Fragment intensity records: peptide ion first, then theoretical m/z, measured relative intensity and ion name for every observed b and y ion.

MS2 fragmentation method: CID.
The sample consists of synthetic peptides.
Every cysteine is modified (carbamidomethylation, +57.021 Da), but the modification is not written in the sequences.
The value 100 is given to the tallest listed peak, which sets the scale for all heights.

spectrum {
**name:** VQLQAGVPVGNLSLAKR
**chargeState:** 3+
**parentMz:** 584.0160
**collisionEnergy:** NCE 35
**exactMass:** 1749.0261
| mz | I (%) | label |
| --- | --- | --- |
| 175.12 | 1 | y1+ |
| 228.13 | 10 | b2+ |
| 244.17 | 1 | y4++ |
| 303.21 | 1 | y2+ |
| 341.22 | 4 | b3+ |
| 344.23 | 1 | y6++ |
| 374.25 | 1 | y3+ |
| 401.25 | 1 | y7++ |
| 469.28 | 3 | b4+ |
| 479.30 | 1 | y9++ |
| 487.34 | 1 | y4+ |
| 527.82 | 13 | y10++ |
| 540.31 | 5 | b5+ |
| 597.34 | 1 | b6+ |
| 605.87 | 20 | y12++ |
| 641.39 | 19 | y13++ |
| 687.45 | 1 | y6+ |
| 705.41 | 26 | y14++ |
| 761.96 | 100 | y15++ |
| 788.46 | 1 | b16++ |
| 793.46 | 1 | b8+ |
| 801.49 | 1 | y7+ |
| 825.99 | 2 | y16++ |
| 858.52 | 1 | y8+ |
| 892.53 | 1 | b9+ |
| 949.55 | 1 | b10+ |
| 957.58 | 1 | y9+ |
| 1054.64 | 1 | y10+ |
| 1063.59 | 1 | b11+ |
| 1153.71 | 1 | y11+ |
| 1210.73 | 1 | y12+ |
| 1263.71 | 1 | b13+ |
| 1281.76 | 1 | y13+ |
}

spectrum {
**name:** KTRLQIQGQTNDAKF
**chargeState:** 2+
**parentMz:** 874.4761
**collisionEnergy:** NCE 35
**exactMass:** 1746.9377
| mz | I (%) | label |
| --- | --- | --- |
| 294.18 | 4 | y2+ |
| 365.22 | 11 | y3+ |
| 386.25 | 3 | b3+ |
| 412.20 | 1 | y7++ |
| 434.77 | 1 | b7++ |
| 463.28 | 1 | b8++ |
| 480.25 | 2 | y4+ |
| 499.34 | 4 | b4+ |
| 527.31 | 2 | b9++ |
| 561.28 | 1 | y10++ |
| 577.84 | 1 | b10++ |
| 594.29 | 3 | y5+ |
| 627.39 | 12 | b5+ |
| 634.86 | 3 | b11++ |
| 681.85 | 1 | y12++ |
| 692.37 | 24 | b12++ |
| 695.34 | 7 | y6+ |
| 727.89 | 24 | b13++ |
| 740.48 | 19 | b6+ |
| 759.90 | 5 | y13++ |
| 791.94 | 100 | b14++ |
| 810.43 | 9 | y14++ |
| 823.39 | 2 | y7+ |
| 868.54 | 8 | b7+ |
| 880.42 | 3 | y8+ |
| 925.56 | 7 | b8+ |
| 1008.47 | 4 | y9+ |
| 1053.62 | 15 | b9+ |
| 1121.56 | 6 | y10+ |
| 1154.66 | 5 | b10+ |
| 1249.62 | 1 | y11+ |
| 1268.71 | 7 | b11+ |
| 1362.70 | 3 | y12+ |
| 1383.73 | 42 | b12+ |
| 1454.77 | 16 | b13+ |
| 1518.80 | 1 | y13+ |
| 1582.87 | 1 | b14+ |
| 1619.85 | 1 | y14+ |
}

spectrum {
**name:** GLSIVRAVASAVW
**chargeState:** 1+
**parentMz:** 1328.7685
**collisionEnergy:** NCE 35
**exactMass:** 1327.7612
| mz | I (%) | label |
| --- | --- | --- |
| 371.23 | 1 | b4+ |
| 462.23 | 1 | y4+ |
| 470.30 | 2 | b5+ |
| 533.27 | 1 | y5+ |
| 626.40 | 25 | b6+ |
| 632.34 | 1 | y6+ |
| 697.44 | 7 | b7+ |
| 703.38 | 1 | y7+ |
| 796.50 | 9 | b8+ |
| 859.48 | 10 | y8+ |
| 867.54 | 15 | b9+ |
| 954.57 | 11 | b10+ |
| 958.55 | 8 | y9+ |
| 1025.61 | 55 | b11+ |
| 1071.63 | 11 | y10+ |
| 1124.68 | 100 | b12+ |
| 1158.66 | 13 | y11+ |
| 1271.75 | 3 | y12+ |
}

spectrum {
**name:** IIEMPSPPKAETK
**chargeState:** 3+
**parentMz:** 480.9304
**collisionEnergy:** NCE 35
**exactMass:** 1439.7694
| mz | I (%) | label |
| --- | --- | --- |
| 147.11 | 1 | y1+ |
| 189.11 | 1 | y3++ |
| 227.18 | 11 | b2+ |
| 248.16 | 3 | y2+ |
| 356.22 | 3 | b3+ |
| 377.20 | 1 | y3+ |
| 385.72 | 3 | y7++ |
| 429.24 | 1 | y8++ |
| 448.24 | 1 | y4+ |
| 487.26 | 1 | b4+ |
| 497.28 | 1 | b9++ |
| 532.79 | 1 | b10++ |
| 543.29 | 8 | y10++ |
| 584.31 | 1 | b5+ |
| 597.32 | 2 | b11++ |
| 607.81 | 100 | y11++ |
| 647.84 | 1 | b12++ |
| 664.35 | 9 | y12++ |
| 671.34 | 1 | b6+ |
| 673.39 | 1 | y6+ |
| 768.40 | 1 | b7+ |
| 770.44 | 1 | y7+ |
| 857.47 | 1 | y8+ |
| 865.45 | 1 | b8+ |
| 954.53 | 1 | y9+ |
| 1064.58 | 1 | b10+ |
| 1193.62 | 1 | b11+ |
}

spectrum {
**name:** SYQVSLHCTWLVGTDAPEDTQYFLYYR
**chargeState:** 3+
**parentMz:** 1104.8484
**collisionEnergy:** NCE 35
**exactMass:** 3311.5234
| mz | I (%) | label |
| --- | --- | --- |
| 338.18 | 5 | y2+ |
| 379.16 | 2 | b3+ |
| 462.73 | 3 | y6++ |
| 501.25 | 20 | y3+ |
| 526.76 | 1 | y7++ |
| 538.75 | 5 | b9++ |
| 565.26 | 2 | b5+ |
| 614.33 | 22 | y4+ |
| 631.78 | 7 | b10++ |
| 688.33 | 15 | b11++ |
| 699.32 | 10 | y10++ |
| 737.86 | 19 | b12++ |
| 747.85 | 66 | y11++ |
| 761.40 | 20 | y5+ |
| 766.37 | 7 | b13++ |
| 815.40 | 5 | b7+ |
| 816.90 | 7 | b14++ |
| 840.88 | 8 | y13++ |
| 874.41 | 25 | b15++ |
| 891.40 | 15 | y14++ |
| 909.93 | 38 | b16++ |
| 919.92 | 19 | y15++ |
| 924.46 | 17 | y6+ |
| 958.45 | 10 | b17++ |
| 969.45 | 32 | y16++ |
| 975.44 | 7 | b8+ |
| 1022.98 | 17 | b18++ |
| 1025.99 | 21 | y17++ |
| 1052.52 | 13 | y7+ |
| 1076.48 | 33 | b9+ |
| 1080.49 | 20 | b19++ |
| 1131.01 | 6 | b20++ |
| 1153.57 | 19 | y8+ |
| 1169.55 | 3 | y19++ |
| 1195.04 | 13 | b21++ |
| 1249.57 | 5 | y20++ |
| 1262.56 | 18 | b10+ |
| 1268.59 | 16 | y9+ |
| 1276.57 | 10 | b22++ |
| 1318.10 | 10 | y21++ |
| 1350.11 | 26 | b23++ |
| 1374.64 | 7 | y22++ |
| 1375.65 | 36 | b11+ |
| 1397.64 | 36 | y10+ |
| 1418.16 | 9 | y23++ |
| 1474.71 | 49 | b12+ |
| 1488.18 | 34 | b25++ |
| 1494.69 | 100 | y11+ |
| 1531.72 | 6 | y25++ |
| 1531.74 | 6 | b13+ |
| 1565.73 | 20 | y12+ |
| 1569.71 | 12 | b26++ |
| 1680.75 | 9 | y13+ |
| 1747.81 | 9 | b15+ |
| 1781.80 | 2 | y14+ |
| 1818.85 | 18 | b16+ |
| 1838.82 | 7 | y15+ |
| 1915.90 | 1 | b17+ |
| 1937.89 | 1 | y16+ |
}

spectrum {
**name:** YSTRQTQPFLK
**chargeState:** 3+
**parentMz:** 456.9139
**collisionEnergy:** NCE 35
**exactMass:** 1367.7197
| mz | I (%) | label |
| --- | --- | --- |
| 147.11 | 2 | y1+ |
| 251.10 | 14 | b2+ |
| 252.66 | 7 | y4++ |
| 254.63 | 1 | b4++ |
| 260.20 | 1 | y2+ |
| 318.66 | 2 | b5++ |
| 352.15 | 4 | b3+ |
| 369.18 | 5 | b6++ |
| 407.27 | 4 | y3+ |
| 431.25 | 1 | y7++ |
| 433.21 | 19 | b7++ |
| 504.32 | 71 | y4+ |
| 508.25 | 1 | b4+ |
| 509.30 | 5 | y8++ |
| 555.27 | 1 | b9++ |
| 559.82 | 100 | y9++ |
| 603.34 | 82 | y10++ |
| 611.81 | 3 | b10++ |
| 632.38 | 5 | y5+ |
| 636.31 | 2 | b5+ |
| 733.42 | 3 | y6+ |
| 737.36 | 2 | b6+ |
| 861.48 | 1 | y7+ |
| 865.42 | 2 | b7+ |
| 1109.54 | 1 | b9+ |
}

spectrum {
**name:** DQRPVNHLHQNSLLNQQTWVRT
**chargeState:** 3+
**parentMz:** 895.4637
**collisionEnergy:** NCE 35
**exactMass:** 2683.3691
| mz | I (%) | label |
| --- | --- | --- |
| 249.13 | 1 | b4++ |
| 276.17 | 10 | y2+ |
| 281.16 | 1 | y4++ |
| 375.24 | 11 | y3+ |
| 395.71 | 1 | y6++ |
| 400.19 | 9 | b3+ |
| 424.21 | 6 | b7++ |
| 480.75 | 4 | b8++ |
| 497.25 | 1 | b4+ |
| 549.28 | 23 | b9++ |
| 561.31 | 28 | y4+ |
| 573.31 | 2 | y9++ |
| 596.32 | 10 | b5+ |
| 613.31 | 31 | b10++ |
| 629.85 | 1 | y10++ |
| 662.36 | 34 | y5+ |
| 670.33 | 29 | b11++ |
| 673.36 | 2 | y11++ |
| 710.36 | 14 | b6+ |
| 713.85 | 20 | b12++ |
| 730.39 | 4 | y12++ |
| 770.39 | 33 | b13++ |
| 790.42 | 32 | y6+ |
| 794.42 | 10 | y13++ |
| 826.93 | 42 | b14++ |
| 847.42 | 28 | b7+ |
| 862.95 | 100 | y14++ |
| 883.96 | 22 | b15++ |
| 918.48 | 28 | y7+ |
| 919.49 | 30 | y15++ |
| 947.99 | 28 | b16++ |
| 960.50 | 66 | b8+ |
| 988.02 | 12 | y16++ |
| 1012.01 | 30 | b17++ |
| 1032.52 | 83 | y8+ |
| 1045.04 | 11 | y17++ |
| 1062.54 | 14 | b18++ |
| 1094.57 | 2 | y18++ |
| 1097.56 | 21 | b9+ |
| 1143.10 | 41 | y19++ |
| 1145.61 | 66 | y9+ |
| 1155.58 | 25 | b19++ |
| 1205.11 | 44 | b20++ |
| 1221.15 | 1 | y20++ |
| 1225.62 | 3 | b10+ |
| 1258.69 | 22 | y10+ |
| 1283.16 | 1 | b21++ |
| 1339.66 | 2 | b11+ |
| 1345.72 | 23 | y11+ |
| 1426.69 | 1 | b12+ |
| 1459.77 | 34 | y12+ |
| 1539.78 | 1 | b13+ |
| 1587.82 | 19 | y13+ |
| 1652.86 | 1 | b14+ |
| 1724.88 | 4 | y14+ |
| 1766.90 | 1 | b15+ |
| 1837.97 | 1 | y15+ |
| 1894.96 | 1 | b16+ |
}

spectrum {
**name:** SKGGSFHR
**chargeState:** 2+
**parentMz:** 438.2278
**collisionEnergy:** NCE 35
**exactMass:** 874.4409
| mz | I (%) | label |
| --- | --- | --- |
| 175.12 | 6 | y1+ |
| 209.11 | 1 | b5++ |
| 216.13 | 18 | b2+ |
| 273.16 | 1 | b3+ |
| 282.64 | 1 | b6++ |
| 302.15 | 1 | y5++ |
| 312.18 | 3 | y2+ |
| 330.18 | 1 | b4+ |
| 330.66 | 3 | y6++ |
| 351.17 | 1 | b7++ |
| 394.71 | 7 | y7++ |
| 417.21 | 2 | b5+ |
| 459.25 | 4 | y3+ |
| 546.28 | 3 | y4+ |
| 564.28 | 1 | b6+ |
| 603.30 | 8 | y5+ |
| 660.32 | 100 | y6+ |
| 701.34 | 8 | b7+ |
| 788.42 | 1 | y7+ |
}